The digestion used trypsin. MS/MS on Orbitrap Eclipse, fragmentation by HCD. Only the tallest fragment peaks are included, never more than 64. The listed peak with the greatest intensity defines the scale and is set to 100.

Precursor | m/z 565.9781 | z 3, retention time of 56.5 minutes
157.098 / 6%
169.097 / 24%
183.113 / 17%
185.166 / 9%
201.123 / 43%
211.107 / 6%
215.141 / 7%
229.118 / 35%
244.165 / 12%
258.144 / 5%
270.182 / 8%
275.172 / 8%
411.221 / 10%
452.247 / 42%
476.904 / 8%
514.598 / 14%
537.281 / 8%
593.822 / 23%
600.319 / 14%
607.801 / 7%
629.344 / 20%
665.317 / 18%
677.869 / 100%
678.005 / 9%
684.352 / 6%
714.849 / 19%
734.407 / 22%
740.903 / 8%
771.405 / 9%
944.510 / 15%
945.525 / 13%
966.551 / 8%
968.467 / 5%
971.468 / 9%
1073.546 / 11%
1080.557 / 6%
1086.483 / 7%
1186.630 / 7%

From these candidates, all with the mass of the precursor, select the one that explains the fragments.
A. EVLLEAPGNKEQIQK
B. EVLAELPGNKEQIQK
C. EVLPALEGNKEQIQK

C - EVLPALEGNKEQIQK. Totals of matched b and y ions: 5 for A, 5 for B and 10 for C.

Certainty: 0.99
Interpreted peaks: {"y12²⁺": 677.869, "a2": 201.123, "y12³⁺": 452.247, "b2": 229.118, "int PA": 169.097, "y10²⁺": 593.822, "y13²⁺": 734.407, "y11²⁺": 629.344, "y8": 944.510, "y9": 1073.546, "int PALE": 411.221, "y9²⁺": 537.281, "y2": 275.172, "y10": 1186.630, "b2-H2O": 211.107, "y2-NH3": 258.144}